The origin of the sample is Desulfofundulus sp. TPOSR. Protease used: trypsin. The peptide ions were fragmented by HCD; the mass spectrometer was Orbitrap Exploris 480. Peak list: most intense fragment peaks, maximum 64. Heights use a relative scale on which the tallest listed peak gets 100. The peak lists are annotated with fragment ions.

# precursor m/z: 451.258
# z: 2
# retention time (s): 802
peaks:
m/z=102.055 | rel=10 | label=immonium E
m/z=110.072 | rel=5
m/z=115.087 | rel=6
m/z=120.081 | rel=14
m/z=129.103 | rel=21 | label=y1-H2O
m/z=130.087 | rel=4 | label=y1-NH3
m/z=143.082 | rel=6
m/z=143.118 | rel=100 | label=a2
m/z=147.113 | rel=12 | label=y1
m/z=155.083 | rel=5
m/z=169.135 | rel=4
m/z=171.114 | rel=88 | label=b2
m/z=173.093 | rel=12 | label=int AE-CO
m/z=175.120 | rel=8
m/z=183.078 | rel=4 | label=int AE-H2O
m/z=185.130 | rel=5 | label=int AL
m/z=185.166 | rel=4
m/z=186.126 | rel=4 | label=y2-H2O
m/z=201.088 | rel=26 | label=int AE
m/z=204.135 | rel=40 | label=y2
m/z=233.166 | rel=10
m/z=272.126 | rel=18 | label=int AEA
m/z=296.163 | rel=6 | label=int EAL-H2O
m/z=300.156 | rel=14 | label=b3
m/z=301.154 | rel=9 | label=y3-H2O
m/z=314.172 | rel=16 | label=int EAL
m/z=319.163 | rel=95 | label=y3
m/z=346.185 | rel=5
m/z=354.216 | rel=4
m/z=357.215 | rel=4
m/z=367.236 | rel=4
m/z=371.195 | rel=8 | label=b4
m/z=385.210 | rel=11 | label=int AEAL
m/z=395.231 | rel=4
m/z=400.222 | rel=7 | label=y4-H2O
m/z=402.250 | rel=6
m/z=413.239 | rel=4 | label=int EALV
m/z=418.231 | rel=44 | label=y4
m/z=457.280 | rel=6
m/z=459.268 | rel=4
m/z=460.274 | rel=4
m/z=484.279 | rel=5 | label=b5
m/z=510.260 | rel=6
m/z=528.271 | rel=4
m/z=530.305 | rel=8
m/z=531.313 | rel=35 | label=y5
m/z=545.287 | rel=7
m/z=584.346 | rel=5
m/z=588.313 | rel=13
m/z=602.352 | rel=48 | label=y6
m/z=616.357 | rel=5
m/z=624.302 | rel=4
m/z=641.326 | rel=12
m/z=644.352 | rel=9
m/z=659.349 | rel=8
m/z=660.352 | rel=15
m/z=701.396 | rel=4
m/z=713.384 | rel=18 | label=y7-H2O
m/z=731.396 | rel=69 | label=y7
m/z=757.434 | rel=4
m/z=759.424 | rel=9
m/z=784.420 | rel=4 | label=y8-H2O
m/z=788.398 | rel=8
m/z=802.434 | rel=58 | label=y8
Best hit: VAEALVN(+0.98)GK 0.90
Elemental formula: C39H68N10O14
Neutral mass: 900.501 Da